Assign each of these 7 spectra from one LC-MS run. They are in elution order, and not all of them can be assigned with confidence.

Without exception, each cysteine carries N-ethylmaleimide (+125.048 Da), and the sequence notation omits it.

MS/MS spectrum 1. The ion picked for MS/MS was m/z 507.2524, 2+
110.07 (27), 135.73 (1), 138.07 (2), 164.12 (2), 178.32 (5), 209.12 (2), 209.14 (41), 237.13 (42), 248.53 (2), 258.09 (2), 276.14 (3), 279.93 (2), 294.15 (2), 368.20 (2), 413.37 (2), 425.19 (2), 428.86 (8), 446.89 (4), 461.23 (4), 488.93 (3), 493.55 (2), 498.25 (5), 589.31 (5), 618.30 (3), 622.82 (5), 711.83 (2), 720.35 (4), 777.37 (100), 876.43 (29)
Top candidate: HVGMTAAGNR (confidence 60%)
Peak assignments: {"y8": 777.37, "b2": 237.13, "a2": 209.14, "y9": 876.43, "immonium H": 110.07, "precursor-H2O++": 498.25, "y6": 589.31, "y7": 720.35, "b3-H2O": 276.14, "b4": 425.19, "b3": 294.15}

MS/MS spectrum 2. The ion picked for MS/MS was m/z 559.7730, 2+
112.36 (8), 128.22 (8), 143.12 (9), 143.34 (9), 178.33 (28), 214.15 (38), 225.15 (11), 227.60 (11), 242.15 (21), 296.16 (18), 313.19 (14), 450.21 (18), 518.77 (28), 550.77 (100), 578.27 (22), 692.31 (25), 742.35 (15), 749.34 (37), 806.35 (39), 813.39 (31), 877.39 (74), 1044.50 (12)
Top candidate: QLAGGGGGAAM[+15.9949]GR (confidence 95%)
Peak assignments: {"precursor-H2O++": 550.77, "y11": 877.39, "y10": 806.35, "a2": 214.15, "y9": 749.34, "y11-CH4SO": 813.39, "y8": 692.31, "y6": 578.27, "b2": 242.15, "b3-NH3": 296.16, "y4": 450.21, "y10-CH4SO": 742.35, "b3": 313.19}

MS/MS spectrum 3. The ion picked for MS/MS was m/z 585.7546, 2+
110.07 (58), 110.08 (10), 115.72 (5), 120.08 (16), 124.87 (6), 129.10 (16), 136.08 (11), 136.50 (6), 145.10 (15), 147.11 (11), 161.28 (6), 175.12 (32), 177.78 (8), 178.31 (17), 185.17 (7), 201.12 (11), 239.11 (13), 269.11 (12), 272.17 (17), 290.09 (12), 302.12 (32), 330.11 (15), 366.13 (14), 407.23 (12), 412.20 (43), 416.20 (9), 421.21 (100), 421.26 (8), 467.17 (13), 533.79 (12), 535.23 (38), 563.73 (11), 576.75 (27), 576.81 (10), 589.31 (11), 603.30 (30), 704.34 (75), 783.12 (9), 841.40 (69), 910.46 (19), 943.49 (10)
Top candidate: TCHTCSIR (confidence 85%)
Peak assignments: {"y6++": 421.21, "y5": 704.34, "y6": 841.40, "immonium H": 110.07, "y6-H2O++": 412.20, "y7++": 535.23, "y1": 175.12, "a2": 302.12, "y4": 603.30, "precursor-H2O++": 576.75, "b2": 330.11, "int. CH": 366.13, "int. HT": 239.11, "b3": 467.17, "int. SI": 201.12}

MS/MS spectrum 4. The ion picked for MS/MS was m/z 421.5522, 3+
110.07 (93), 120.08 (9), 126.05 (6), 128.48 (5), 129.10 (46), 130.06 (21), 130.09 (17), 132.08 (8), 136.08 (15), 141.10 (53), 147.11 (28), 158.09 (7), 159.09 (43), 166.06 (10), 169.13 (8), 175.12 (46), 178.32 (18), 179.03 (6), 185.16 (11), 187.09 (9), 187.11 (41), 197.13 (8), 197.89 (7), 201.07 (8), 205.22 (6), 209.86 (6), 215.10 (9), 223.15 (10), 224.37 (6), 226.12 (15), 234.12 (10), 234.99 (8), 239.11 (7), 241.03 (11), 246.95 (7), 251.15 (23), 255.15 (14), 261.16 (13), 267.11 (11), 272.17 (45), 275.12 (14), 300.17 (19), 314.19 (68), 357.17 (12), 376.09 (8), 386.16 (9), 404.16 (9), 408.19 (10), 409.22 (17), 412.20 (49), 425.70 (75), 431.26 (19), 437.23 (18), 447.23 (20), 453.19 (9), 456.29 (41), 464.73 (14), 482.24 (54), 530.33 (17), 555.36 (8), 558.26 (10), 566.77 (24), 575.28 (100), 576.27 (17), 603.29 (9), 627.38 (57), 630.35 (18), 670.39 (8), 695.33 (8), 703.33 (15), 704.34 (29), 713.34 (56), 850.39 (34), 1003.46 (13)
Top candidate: IWLHHEWNK (confidence 99%)
Peak assignments: {"y8++": 575.28, "immonium H": 110.07, "y6++": 425.70, "y5": 713.34, "y7++": 482.24, "y1-H2O": 129.10, "a2": 272.17, "immonium W": 159.09, "y6": 850.39, "y1": 147.11, "y8-NH3++": 566.77, "int. LH": 251.15, "y3": 447.23, "b2": 300.17, "int. WLH": 437.23, "y4": 576.27, "y1-NH3": 130.09, "int. HH": 275.12, "y2": 261.16, "y5++": 357.17, "int. HE": 267.11, "y4-H2O": 558.26, "int. LH-CO": 223.15, "int. HEW": 453.19, "y5-H2O": 695.33, "int. HE-CO": 239.11}

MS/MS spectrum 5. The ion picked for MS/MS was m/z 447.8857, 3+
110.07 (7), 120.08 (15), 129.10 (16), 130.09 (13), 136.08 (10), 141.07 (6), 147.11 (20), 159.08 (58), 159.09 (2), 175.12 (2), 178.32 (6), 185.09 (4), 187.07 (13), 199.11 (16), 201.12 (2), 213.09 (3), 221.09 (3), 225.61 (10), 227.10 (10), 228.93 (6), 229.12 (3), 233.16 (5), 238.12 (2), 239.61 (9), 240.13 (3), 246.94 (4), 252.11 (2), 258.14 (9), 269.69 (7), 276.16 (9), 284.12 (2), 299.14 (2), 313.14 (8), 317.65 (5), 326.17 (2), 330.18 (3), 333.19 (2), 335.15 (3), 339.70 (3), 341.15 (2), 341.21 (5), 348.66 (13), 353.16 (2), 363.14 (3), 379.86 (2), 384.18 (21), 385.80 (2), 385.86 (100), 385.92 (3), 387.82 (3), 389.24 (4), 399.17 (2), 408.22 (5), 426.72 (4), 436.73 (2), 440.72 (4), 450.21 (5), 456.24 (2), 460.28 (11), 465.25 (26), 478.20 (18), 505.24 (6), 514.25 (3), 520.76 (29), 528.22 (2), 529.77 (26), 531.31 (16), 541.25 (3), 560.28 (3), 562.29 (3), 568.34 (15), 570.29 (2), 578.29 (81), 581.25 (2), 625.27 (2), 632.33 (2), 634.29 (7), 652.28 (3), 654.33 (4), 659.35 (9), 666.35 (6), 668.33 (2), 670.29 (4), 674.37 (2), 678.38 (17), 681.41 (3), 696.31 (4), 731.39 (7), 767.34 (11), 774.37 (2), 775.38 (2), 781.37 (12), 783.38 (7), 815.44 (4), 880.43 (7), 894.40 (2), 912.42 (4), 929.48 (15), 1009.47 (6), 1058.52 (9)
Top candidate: unknown

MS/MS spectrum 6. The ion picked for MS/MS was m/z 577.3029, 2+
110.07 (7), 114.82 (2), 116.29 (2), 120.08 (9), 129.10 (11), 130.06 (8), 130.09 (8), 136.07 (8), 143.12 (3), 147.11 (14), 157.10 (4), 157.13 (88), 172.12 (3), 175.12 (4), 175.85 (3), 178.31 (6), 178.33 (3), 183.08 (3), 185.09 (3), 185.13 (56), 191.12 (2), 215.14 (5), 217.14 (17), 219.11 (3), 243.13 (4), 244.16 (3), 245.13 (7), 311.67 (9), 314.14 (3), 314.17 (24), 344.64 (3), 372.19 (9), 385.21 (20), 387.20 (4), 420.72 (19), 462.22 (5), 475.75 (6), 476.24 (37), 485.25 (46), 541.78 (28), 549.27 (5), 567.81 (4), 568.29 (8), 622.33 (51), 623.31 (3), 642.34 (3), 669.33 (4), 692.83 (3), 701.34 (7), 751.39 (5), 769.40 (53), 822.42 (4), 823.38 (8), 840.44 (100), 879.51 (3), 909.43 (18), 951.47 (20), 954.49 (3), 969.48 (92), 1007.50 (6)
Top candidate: unassigned

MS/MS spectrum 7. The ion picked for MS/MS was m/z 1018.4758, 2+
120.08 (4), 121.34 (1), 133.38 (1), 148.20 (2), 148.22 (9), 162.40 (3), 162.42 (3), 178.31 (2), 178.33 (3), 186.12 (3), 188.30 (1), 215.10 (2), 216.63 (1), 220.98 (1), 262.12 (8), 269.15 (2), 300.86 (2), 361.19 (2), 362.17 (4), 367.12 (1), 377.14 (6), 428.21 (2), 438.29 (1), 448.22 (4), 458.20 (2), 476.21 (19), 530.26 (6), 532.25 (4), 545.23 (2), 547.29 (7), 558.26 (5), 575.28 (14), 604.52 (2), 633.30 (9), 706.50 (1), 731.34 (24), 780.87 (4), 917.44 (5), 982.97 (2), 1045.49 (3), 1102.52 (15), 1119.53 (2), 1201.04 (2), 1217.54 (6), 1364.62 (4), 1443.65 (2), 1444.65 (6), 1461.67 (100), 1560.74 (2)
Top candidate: no reliable match

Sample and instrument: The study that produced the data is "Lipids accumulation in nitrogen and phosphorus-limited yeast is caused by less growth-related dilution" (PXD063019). Species in the dataset: Yarrowia lipolytica and Rhodotorula toruloides. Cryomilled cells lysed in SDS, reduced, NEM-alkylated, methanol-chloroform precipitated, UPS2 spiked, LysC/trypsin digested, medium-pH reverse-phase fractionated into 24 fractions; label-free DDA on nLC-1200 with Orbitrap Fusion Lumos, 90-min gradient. Recorded for this sample: strain: IFO0880; material: cells; method: label-free data-dependent acquisition, Orbitrap Fusion Lumos. The digestion used trypsin. The technique used to fragment the peptides was HCD.